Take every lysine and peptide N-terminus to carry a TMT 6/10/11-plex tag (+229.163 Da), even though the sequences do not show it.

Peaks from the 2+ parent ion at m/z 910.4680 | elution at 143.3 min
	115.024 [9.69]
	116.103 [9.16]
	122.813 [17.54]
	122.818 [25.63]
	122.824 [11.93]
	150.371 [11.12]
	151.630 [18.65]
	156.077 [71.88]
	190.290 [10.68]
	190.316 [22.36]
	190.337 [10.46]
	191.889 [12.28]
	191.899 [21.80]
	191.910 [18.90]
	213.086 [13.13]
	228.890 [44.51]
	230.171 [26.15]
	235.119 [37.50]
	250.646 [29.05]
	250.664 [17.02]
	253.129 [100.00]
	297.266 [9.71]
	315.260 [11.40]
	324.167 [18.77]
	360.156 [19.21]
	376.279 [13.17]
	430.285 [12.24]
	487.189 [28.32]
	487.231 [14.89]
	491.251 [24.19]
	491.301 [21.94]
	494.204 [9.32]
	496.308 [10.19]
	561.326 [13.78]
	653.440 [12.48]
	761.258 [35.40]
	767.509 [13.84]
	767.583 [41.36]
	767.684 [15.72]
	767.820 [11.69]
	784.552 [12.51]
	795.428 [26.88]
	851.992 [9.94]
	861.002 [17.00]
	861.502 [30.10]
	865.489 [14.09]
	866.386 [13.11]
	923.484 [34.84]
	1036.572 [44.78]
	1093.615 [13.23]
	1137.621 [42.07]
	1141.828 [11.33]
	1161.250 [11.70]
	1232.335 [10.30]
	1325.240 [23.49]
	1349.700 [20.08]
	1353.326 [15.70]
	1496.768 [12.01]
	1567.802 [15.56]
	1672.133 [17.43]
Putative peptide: VTMFSQLTPDFAPH
Estimated confidence: 99%
Mass error: +2.0 ppm
Explained intensity: 40%
Bond coverage: 10 of 13
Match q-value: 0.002
Neutral mass: 1818.921 Da
What each peak is: y(1) +H 156.08 | y(2) +P 253.13 | y(3) +A 324.17 | b(2) +VT 430.29 | b(3) +M 561.33 | b(5) +FS 795.43 | b(6) +Q 923.48 | b(7) +L 1036.57 | b(8) +T 1137.62 | b(10) +PD 1349.70 | b(11) +F 1496.77 | b(12) +A 1567.80 | y(2)-H2O 235.12 | internal PDF 360.16 | internal MFSQ 494.20 | tag ion 230.17

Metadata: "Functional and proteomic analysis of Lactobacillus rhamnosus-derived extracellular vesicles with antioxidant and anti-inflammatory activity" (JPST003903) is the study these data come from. The biological material was derived from Lacticaseibacillus rhamnosus. The sample: strain: BS-Pro-8 (KCTC 15876BP); material: bacterial vesicles (extracellular vesicles and cell-derived vesicles, pooled); method: TMT 6-plex, nano-LC C18, Orbitrap Exploris 480; tmt channels: extracellular vesicles and cell-derived vesicles. Digestion of the proteins employed trypsin. Ion dissociation was performed by HCD.